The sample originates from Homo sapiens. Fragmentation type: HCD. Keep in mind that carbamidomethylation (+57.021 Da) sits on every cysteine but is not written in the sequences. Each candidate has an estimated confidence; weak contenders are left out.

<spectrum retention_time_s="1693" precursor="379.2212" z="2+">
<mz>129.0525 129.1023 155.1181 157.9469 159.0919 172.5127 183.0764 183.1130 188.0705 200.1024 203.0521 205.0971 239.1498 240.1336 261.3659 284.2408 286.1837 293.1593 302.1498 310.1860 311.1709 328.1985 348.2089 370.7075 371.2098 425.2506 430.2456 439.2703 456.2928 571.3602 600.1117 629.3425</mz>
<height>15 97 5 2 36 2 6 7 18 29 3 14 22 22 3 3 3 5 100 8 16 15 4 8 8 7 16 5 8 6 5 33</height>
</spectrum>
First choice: KAQKPW (95%)
Mods: none
Molecular formula: C36H56N10O8
Residues whose order the peaks leave open: A2-Q3
Fragment assignments: 159.09 imm W; 183.11 b2-NH3; 200.10 int(AQ); 205.10 y1; 302.15 y2; 310.19 b3-H2O; 311.17 b3-NH3; 328.20 b3; 370.71 precursor-NH3++; 425.25 int(AQKP); 430.25 y3; 439.27 b4-NH3; 456.29 b4; 629.34 y5